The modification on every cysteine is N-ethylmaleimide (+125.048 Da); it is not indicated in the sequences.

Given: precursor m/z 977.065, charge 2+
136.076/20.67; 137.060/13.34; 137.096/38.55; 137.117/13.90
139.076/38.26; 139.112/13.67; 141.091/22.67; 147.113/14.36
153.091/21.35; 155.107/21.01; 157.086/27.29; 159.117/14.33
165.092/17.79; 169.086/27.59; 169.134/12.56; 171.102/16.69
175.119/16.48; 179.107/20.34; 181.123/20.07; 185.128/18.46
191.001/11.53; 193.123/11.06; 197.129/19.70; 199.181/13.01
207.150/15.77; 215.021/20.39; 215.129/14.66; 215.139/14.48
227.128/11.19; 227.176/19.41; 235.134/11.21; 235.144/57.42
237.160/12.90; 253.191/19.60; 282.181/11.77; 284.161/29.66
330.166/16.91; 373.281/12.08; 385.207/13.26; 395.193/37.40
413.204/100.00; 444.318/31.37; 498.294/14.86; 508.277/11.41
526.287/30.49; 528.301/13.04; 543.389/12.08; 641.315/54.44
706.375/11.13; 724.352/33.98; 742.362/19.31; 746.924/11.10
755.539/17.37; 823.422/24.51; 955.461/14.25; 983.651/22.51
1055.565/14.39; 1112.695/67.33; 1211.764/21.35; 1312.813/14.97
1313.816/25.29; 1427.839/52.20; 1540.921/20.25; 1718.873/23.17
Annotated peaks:
- y1+ +K, 147.113
- y3+ +LL, 373.281
- y4+ +A, 444.318
- y5+ +V, 543.389
- y7+ +VL, 755.539
- y9+ +DI, 983.651
- y10+ +E, 1112.695
- y11+ +V, 1211.764
- y12+ +T, 1312.813
- y13+ +D, 1427.839
- y14+ +L, 1540.921
- b2+ +(+26)-LG, 197.129
- b3+ +S, 284.161
- b4+ +E, 413.204
- b5+ +L, 526.287
- b6+ +D, 641.315
- b7+ +T, 742.362
- b4-H2O+, 395.193
- b5-H2O+, 508.277
- b7-H2O+, 724.352
- b8-H2O+, 823.422
- a2+, 169.134
- a4+, 385.207
- a5+, 498.294
- internal AL, 185.128
- internal LL-CO, 199.181
- internal LL, 227.176
- internal SEL, 330.166
What it could be:
1. (+26)-LGSELDTVEDIVLVALLK | high
Modified residues: an acetaldehyde adduct on the N-terminus
Monoisotopic mass: 1952.1082 Da
Matched intensity: 52%
Backbone bonds with an ion: 13 of 17
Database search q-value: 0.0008
Measured neutral mass: 1952.115 Da
Order taken from the database: L1-G2, D10-I11, V12-L13

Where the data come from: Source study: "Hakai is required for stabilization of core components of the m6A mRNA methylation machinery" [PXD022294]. Sample organism: Drosophila melanogaster. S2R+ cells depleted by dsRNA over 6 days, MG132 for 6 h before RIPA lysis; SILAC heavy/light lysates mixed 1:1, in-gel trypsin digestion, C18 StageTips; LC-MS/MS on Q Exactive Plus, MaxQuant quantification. Experimental condition: strain: S2R+; material: cells; silac mix: Hakai knockdown (heavy) vs lacZ control knockdown (light), forward. Enzyme: trypsin. Fragment spectra were generated by HCD and measured on Q Exactive Plus.